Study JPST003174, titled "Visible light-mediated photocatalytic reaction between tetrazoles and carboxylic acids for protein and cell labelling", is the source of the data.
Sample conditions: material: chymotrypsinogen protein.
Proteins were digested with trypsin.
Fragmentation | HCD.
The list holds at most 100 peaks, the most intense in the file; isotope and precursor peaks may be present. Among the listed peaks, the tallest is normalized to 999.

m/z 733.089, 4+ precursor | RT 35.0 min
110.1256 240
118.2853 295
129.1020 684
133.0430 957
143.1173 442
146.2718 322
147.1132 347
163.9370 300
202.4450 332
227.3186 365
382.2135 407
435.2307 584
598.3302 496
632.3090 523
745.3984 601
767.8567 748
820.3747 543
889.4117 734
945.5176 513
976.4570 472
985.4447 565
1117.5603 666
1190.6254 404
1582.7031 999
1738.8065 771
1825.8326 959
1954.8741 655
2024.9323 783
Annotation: 147.1132 -> y1, 435.2307 -> y3, 945.5176 -> y9, 1117.5603 -> y11, 1582.7031 -> y15, 1738.8065 -> y17, 1825.8326 -> y18, 2024.9323 -> y21, 632.3090 -> b5, 745.3984 -> b6, 976.4570 -> b8, 129.1020 -> y1-H2O, 143.1173 -> a1, 133.0430 -> immonium C(cam)
Matches:
- (+57.02)-IKDAM(+15.99)IC(+57.02)AGASGVSSC(+57.02)MGDSGGPLVC(+57.02)KK, probability 25%
- IK(+57.02)DAM(+15.99)IC(+57.02)AGASGVSSC(+57.02)MGDSGGPLVC(+57.02)KK, probability 10%
- something unlisted, probability 65%
Measured neutral mass: 2928.327 Da